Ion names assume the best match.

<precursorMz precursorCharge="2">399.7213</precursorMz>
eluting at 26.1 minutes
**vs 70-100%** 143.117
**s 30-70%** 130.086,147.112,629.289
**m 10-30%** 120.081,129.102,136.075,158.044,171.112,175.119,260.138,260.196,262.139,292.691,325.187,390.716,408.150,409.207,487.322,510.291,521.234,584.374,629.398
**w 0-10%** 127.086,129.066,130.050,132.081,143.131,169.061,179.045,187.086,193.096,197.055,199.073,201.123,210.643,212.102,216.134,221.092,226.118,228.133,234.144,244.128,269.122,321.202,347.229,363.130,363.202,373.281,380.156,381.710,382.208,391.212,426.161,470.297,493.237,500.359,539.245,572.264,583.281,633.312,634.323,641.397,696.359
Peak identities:
  147.112 y1 +K
  260.196 y2 +L
  373.281 y3 +L
  487.322 y4 +N
  584.374 y5 +P
  292.691 y5++
  641.397 y6 +G
  321.202 y6++
  158.044 b1 +[+27.9949]-E
  426.161 b4 +GPN
  539.245 b5 +L
  129.102 y1-H2O
  130.086 y1-NH3
  470.297 y4-NH3
  197.055 b2-H2O
  408.150 b4-H2O
  521.234 b5-H2O
  634.323 b6-H2O
  130.050 a1
  390.716 precursor-H2O++
  269.122 GPN internal
  325.187 PNL internal
  382.208 GPNL internal
Likeliest peptide: [+27.9949]-EGPNLLK
Conf.: 80%
Could also be: something else 20%

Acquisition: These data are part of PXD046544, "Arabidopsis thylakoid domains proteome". The biological material was derived from Arabidopsis thaliana. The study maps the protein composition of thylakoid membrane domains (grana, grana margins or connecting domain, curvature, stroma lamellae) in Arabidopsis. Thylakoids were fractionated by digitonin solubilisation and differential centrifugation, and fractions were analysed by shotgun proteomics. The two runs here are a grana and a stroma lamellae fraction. Protease for the digest: trypsin. Instrument = Q Exactive; fragmentation = HCD.